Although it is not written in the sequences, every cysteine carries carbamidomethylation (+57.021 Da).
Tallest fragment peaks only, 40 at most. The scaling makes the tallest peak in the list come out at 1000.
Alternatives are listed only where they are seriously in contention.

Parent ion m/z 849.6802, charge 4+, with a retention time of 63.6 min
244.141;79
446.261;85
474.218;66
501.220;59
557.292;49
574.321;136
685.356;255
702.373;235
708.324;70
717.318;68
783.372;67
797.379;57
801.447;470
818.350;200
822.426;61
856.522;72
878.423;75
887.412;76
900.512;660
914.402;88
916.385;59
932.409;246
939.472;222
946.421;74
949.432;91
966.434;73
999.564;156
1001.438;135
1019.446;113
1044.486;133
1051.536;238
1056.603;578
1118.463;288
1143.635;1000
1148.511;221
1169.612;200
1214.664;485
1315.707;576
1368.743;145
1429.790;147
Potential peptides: {"TSGLDCANISFTTTEINAALTASGVVVQQGLEK": "90%"}
Modified residues: only the fixed ones
Cleavages seen: 13 of 32
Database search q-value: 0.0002
Stretches of unproven order: T1-D5, C6-I9, F11-L20, G30-K33
Ions assigned: 446.261 y4, 474.218 b5, 557.292 y5-NH3, 574.321 y5, 685.356 y6-NH3, 702.373 y6, 801.447 y7, 900.512 y8, 914.402 b9-H2O, 932.409 b9, 999.564 y9, 1001.438 b10-H2O, 1019.446 b10, 1056.603 y10, 1143.635 y11, 1148.511 b11-H2O, 1214.664 y12, 1315.707 y13

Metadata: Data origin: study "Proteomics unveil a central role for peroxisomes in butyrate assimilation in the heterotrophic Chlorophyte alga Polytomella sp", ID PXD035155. Source species: Polytomella sp. SAG 198.80. Proteins were cut into peptides with trypsin. Measurements were performed with Q Exactive HF as the instrument.